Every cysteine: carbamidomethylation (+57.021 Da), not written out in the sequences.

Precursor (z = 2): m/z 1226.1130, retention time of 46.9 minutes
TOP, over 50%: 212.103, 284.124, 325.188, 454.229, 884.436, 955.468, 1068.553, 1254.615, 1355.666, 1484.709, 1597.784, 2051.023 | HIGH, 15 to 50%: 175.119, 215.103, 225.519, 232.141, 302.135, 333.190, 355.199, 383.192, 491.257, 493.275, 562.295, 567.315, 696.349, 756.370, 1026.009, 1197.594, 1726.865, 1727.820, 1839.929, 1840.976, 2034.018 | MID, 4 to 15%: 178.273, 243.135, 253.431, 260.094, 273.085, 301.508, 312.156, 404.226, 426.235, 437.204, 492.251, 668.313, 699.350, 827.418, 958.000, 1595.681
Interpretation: VDSVPNLEIETGEIAGAGHASATGR (0.99)
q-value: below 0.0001
From protein: Fe-S cluster assembly protein SufD (sufD, A0ABY6I6X3)
Order taken from the database: V1-D2, P5-N6
Peak identities: y16 (1484.709) | y11 (955.468) | y10 (884.436) | y17 (1597.784) | b3-H2O (284.124) | int PNLE (454.229) | y21 (2051.023) | y15 (1355.666) | int PN (212.103) | b12 (1254.615) | y12 (1068.553) | int PNL (325.188) | b3 (302.135) | y21++ (1026.009) | y18 (1726.865) | y5 (491.257) | y8 (756.370) | y6 (562.295) | int PNLEI (567.315) | y1 (175.119) | b2 (215.103) | b11 (1197.594) | b4-H2O (383.192) | y3 (333.190) | y2 (232.141) | y21-NH3 (2034.018) | y19 (1839.929) | y4 (404.226) | y7 (699.350) | y9 (827.418) | int LE (243.135)

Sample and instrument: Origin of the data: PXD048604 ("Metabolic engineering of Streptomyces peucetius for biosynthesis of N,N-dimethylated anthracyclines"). Taxon: Streptomyces peucetius subsp. caesius. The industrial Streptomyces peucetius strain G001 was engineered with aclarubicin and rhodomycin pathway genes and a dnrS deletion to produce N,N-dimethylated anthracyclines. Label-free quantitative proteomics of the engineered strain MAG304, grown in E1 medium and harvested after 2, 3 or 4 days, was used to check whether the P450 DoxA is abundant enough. Proteolysis: trypsin. Fragmentation: HCD; instrument: Q Exactive HF.